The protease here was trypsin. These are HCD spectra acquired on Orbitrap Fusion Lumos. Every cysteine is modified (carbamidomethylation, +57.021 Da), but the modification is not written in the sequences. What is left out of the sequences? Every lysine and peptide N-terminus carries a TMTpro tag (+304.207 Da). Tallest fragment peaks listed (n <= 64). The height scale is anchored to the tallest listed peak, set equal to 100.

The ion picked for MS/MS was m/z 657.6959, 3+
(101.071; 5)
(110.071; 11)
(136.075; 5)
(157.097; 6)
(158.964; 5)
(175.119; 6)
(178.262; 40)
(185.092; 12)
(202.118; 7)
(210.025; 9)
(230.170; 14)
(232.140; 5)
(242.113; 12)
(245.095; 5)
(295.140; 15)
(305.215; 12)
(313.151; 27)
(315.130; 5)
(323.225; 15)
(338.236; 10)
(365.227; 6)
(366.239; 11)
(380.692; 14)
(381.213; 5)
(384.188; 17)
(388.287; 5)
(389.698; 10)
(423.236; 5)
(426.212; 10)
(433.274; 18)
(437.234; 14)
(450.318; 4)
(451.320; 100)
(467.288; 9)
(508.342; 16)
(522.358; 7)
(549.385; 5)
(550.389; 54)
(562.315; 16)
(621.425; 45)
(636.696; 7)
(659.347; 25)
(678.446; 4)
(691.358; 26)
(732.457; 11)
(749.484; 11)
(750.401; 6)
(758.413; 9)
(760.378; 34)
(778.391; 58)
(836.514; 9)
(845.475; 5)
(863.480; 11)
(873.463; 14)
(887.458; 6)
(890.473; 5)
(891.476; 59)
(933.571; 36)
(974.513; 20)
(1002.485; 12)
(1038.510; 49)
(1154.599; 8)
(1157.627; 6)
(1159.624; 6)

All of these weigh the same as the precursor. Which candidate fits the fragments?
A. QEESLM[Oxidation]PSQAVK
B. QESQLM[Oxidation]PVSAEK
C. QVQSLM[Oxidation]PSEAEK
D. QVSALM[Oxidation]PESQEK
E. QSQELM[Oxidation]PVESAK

A

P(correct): 99%
Annotation: 101.071 -> immonium Q; 157.097 -> int. PS-CO; 185.092 -> int. PS; 245.095 -> int. M[Oxidation]P; 295.140 -> int. PSQ-H2O; 305.215 -> cleaved tag; 313.151 -> int. PSQ; 384.188 -> int. PSQA; 433.274 -> b1; 451.320 -> y1; 467.288 -> y6++; 550.389 -> y2; 562.315 -> b2; 621.425 -> y3; 691.358 -> b3; 732.457 -> y4-NH3; 749.484 -> y4; 750.401 -> a4; 760.378 -> b4-H2O; 778.391 -> b4; 836.514 -> y5; 863.480 -> a5; 873.463 -> b5-H2O; 891.476 -> b5; 933.571 -> y6; 974.513 -> b6-CH4SO; 1038.510 -> b6